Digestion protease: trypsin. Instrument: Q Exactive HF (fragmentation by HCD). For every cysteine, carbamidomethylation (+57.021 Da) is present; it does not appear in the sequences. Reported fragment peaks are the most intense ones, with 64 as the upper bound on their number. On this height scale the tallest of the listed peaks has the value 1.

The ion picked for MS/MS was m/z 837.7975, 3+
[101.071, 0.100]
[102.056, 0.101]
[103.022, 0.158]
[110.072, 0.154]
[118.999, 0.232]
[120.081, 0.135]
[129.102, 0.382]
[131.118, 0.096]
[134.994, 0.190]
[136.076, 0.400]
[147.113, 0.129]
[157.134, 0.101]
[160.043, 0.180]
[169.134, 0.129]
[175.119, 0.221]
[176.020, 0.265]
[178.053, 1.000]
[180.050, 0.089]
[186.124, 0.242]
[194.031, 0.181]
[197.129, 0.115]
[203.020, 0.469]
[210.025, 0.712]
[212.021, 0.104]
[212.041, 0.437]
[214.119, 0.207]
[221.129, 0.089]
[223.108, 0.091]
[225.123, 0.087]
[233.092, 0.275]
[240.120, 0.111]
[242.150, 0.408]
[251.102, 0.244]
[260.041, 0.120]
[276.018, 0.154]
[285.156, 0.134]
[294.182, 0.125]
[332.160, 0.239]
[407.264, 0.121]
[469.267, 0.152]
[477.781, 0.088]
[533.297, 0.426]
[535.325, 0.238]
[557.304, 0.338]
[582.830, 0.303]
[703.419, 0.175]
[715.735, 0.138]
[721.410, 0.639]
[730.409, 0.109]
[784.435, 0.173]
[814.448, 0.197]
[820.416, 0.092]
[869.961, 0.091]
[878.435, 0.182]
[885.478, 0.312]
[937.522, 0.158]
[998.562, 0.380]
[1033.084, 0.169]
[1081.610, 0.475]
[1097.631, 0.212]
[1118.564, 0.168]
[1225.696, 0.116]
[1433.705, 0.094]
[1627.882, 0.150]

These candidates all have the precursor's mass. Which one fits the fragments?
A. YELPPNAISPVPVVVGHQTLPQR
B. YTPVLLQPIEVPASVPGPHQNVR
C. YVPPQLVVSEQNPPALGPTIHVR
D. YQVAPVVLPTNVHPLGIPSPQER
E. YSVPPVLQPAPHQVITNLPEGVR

The answer is E, YSVPPVLQPAPHQVITNLPEGVR. Match counts for b and y ions: 2 for A, 2 for B, 1 for C, 1 for D and 13 for E.

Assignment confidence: 99%
Peaks accounted for: 721.41 [y13-H2O 2+], 1081.61 [y20 2+], 136.08 [immonium Y], 998.56 [y9], 557.30 [y5], 885.48 [y8], 233.09 [b2-H2O], 251.10 [b2], 332.16 [b3-H2O], 535.33 [internal PPVLQ], 175.12 [y1], 1097.63 [y10], 814.45 [y15 2+], 784.44 [y7], 1033.08 [y19 2+], 110.07 [immonium H], 1627.88 [y15], 294.18 [internal VPP], 407.26 [internal PPVL], 1225.70 [y11], 730.41 [y13 2+], 102.06 [immonium E], 101.07 [immonium Q], 223.11 [a2], 869.96 [y16-NH3 2+]